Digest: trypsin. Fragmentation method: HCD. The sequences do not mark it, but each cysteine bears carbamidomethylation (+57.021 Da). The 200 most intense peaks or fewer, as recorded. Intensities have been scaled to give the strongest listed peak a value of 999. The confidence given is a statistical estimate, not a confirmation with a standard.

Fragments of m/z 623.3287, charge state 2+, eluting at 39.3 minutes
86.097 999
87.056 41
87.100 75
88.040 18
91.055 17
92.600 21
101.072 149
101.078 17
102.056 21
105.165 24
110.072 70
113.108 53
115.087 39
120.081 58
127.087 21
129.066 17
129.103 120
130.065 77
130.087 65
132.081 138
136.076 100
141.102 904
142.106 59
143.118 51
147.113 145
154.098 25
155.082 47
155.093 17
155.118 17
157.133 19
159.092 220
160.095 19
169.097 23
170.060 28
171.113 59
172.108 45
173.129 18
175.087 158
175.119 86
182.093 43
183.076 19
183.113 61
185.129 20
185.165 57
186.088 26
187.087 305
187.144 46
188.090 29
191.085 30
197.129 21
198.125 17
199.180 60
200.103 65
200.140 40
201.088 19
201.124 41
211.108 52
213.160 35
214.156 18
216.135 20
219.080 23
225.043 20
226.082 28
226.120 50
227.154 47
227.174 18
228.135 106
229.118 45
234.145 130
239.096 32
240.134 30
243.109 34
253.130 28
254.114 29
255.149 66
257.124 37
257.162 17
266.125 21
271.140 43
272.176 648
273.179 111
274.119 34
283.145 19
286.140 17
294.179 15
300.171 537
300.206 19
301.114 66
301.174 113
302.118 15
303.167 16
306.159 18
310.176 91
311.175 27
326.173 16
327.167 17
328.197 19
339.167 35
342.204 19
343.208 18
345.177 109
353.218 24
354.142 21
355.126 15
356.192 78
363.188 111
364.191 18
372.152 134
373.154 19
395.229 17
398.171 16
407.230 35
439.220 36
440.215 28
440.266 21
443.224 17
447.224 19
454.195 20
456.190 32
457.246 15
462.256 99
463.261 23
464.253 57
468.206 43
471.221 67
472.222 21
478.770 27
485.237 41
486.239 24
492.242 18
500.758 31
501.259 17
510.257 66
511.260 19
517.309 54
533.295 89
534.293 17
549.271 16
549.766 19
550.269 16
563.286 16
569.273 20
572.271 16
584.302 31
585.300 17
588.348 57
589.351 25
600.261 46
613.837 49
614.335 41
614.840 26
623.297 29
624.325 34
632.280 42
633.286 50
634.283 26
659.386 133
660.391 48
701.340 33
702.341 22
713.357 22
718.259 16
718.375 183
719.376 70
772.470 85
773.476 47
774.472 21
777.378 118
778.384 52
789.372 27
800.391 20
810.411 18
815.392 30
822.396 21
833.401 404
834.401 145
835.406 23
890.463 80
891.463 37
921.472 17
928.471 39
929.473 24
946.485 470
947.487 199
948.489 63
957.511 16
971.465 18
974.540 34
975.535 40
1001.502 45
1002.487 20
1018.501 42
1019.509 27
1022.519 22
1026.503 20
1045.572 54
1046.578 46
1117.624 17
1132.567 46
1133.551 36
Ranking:
1) LWIDGQAVESK 99%
Modifications: none | Mass error: +2.2 ppm | Explained intensity: 49% | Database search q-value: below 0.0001 | Observed mass: 1244.643 Da
Ions assigned: 86.097: imm. L/I; 87.100: imm. L/I M+1; 88.040: imm. D; 101.072: imm. Q; 102.056: imm. E; 129.103: y_1-H2O; 130.087: y_1-NH3; 143.118: internal-AV-CO; 147.113: y_1; 159.092: imm. W; 160.095: imm. W M+1; 171.113: internal-AV; 172.108: internal-QA-CO; 186.088: internal-GQ; 200.103: internal-QA; 201.124: internal-ID-CO; 216.135: y_2-H2O; 229.118: internal-ID; 234.145: y_2; 257.124: internal-GQA; 272.176: a_2; 273.179: a_2 M+1; 286.140: internal-IDG; 300.171: b_2; 301.114: internal-DGQ; 301.174: b_2 M+1; 302.118: internal-DGQ M+1; 345.177: y_3-H2O; 356.192: internal-GQAV; 363.188: y_3; 364.191: y_3 M+1; 372.152: internal-DGQA; 373.154: internal-DGQA M+1; 462.256: y_4; 463.261: y_4 M+1; 472.222: internal-WIDG; 533.295: y_5; 713.357: b_6; 718.375: y_7; 719.376: y_7 M+1; 815.392: y_8-H2O; 833.401: y_8; 834.401: y_8 M+1; 835.406: y_8 M+2; 928.471: y_9-H2O; 929.473: y_9-H2O M+1; 946.485: y_9; 947.487: y_9 M+1; 948.489: y_9 M+2; 1132.567: y_10